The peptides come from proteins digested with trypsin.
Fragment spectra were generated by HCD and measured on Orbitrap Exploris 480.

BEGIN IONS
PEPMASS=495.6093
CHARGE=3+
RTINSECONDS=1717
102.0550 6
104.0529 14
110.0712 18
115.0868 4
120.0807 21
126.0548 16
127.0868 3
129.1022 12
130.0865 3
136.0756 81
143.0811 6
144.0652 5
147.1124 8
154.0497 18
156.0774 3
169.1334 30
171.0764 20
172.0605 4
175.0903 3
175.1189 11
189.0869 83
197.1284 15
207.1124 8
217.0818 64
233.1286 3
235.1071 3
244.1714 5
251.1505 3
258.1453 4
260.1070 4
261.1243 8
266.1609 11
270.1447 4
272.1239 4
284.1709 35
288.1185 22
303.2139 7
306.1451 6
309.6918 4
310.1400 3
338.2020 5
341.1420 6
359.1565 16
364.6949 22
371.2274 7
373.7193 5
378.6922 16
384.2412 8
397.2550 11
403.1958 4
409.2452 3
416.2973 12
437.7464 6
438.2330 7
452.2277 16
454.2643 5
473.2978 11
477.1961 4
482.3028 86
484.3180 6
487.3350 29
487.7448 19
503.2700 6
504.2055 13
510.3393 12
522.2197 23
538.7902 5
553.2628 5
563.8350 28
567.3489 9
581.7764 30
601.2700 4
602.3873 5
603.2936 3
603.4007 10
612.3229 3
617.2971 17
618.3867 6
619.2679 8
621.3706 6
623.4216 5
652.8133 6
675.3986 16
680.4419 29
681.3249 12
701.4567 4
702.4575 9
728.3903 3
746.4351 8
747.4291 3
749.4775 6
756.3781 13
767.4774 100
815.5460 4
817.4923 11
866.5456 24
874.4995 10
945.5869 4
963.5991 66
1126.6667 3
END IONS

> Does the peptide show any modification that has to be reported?
No, none to report.

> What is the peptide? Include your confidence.
1. SEAAYPVSGLLIHK | 0.99

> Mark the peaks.
y7 767.4774
y9²⁺ 482.3028
a2 189.0869
immonium Y 136.0756
y9 963.5991
b2 217.0818
y2 284.1709
PV-CO internal 169.1334
y6 680.4419
y10²⁺ 563.8350
y8 866.5456
b5 522.2197
b3 288.1185
immonium H 110.0712
b4 359.1565
PV internal 197.1284
b5-H2O 504.2055
y4 510.3393
y1-H2O 129.1022
y3 397.2550
y9-H2O²⁺ 473.2978
y2-H2O 266.1609
PVSGLL internal 567.3489
b6 619.2679
AY-CO internal 207.1124
y1 147.1124
y7²⁺ 384.2412
YP internal 261.1243
SGLL internal 371.2274
AA internal 143.0811
b4-H2O 341.1420
AAY internal 306.1451
immonium E 102.0550
y5 623.4216
PVSGL internal 454.2643
SGL internal 258.1453
AA-CO internal 115.0868
y9-H2O 945.5869
AAYP internal 403.1958
EAA internal 272.1239
y1-NH3 130.0865
YP-CO internal 233.1286
y10 1126.6667
IH internal 251.1505
AY internal 235.1071

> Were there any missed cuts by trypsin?
Missed sites: 0.

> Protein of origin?
Glycine dehydrogenase (decarboxylating) (gcvP, B2UNH4), residues 902 to 915.

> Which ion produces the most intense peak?
The peak at m/z 767.4774 is y7: the last 7 residues (SGLLIHK), charge 1+.